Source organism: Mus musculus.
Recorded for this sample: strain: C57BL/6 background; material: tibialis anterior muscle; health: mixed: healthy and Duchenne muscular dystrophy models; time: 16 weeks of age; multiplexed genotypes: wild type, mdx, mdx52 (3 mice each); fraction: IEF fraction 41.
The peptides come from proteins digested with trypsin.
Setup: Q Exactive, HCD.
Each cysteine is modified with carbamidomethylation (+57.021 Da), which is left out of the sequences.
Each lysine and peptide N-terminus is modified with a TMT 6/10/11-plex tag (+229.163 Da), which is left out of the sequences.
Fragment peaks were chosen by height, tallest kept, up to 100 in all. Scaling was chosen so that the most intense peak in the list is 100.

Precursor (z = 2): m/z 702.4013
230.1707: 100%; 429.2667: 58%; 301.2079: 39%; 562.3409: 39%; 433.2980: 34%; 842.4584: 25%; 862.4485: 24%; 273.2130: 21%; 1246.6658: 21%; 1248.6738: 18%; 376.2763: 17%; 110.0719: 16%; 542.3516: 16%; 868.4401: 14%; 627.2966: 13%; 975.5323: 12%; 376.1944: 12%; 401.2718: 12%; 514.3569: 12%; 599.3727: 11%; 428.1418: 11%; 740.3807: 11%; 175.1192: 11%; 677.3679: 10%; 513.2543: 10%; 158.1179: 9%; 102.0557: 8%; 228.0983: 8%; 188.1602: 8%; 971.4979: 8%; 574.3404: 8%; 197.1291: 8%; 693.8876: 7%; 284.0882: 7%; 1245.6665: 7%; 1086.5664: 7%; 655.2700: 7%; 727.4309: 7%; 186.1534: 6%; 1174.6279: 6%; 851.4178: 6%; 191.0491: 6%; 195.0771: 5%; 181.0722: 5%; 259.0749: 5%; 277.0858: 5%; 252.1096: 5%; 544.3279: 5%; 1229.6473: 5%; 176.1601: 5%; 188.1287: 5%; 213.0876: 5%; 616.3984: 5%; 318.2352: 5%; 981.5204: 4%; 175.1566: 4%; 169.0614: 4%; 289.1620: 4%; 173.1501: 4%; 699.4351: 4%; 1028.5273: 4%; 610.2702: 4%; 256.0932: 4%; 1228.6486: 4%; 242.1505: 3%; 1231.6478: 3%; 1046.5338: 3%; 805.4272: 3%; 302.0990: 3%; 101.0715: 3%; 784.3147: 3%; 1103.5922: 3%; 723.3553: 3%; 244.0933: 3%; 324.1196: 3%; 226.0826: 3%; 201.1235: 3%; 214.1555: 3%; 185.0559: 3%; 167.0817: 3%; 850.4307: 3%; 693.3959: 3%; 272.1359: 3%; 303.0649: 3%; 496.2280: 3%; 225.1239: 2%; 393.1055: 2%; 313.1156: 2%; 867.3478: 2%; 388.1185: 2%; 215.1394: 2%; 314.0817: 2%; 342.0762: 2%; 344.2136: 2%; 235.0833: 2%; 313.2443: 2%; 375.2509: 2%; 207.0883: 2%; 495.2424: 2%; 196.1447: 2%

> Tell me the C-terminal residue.
Lysine, symbol K.

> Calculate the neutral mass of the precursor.
Computed: 1402.788 Da. Method: (m/z − 1.00728) × 2.

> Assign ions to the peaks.
mz,ion
376.2763,y1 +K
433.2980,y2 +G
562.3409,y3 +E
677.3679,y4 +D
805.4272,y5 +Q
862.4485,y6 +G
975.5323,y7 +L
1103.5922,y8 +Q
301.2079,b1 +A
429.2667,b2 +Q
542.3516,b3 +L
599.3727,b4 +G
727.4309,b5 +Q
842.4584,b6 +D
971.4979,b7 +E
1028.5273,b8 +G
544.3279,y3-H2O
1086.5664,y8-NH3
273.2130,a1
401.2718,a2
514.3569,a3
699.4351,a5
693.3959,precursor-H2O(2+)
693.8876,precursor-NH3(2+)
214.1555,internal QL-CO
242.1505,internal QL
244.0933,internal QD
284.0882,internal DEG-H2O
302.0990,internal DEG
101.0715,immonium Q
102.0557,immonium E
230.1707,whole tag

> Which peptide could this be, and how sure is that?
AQLGQDEGK - 99%

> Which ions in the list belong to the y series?
y1, y2, y3, y4, y5, y6, y7 and y8.

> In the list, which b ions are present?
b1, b2, b3, b4, b5, b6, b7 and b8.

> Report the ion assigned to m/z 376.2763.
The m/z 376.2763 peak is y1, meaning the last residue (K), charge 1+.

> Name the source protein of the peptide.
Histidine--tRNA ligase, cytoplasmic (Hars1, Q61035), residues 43 to 51.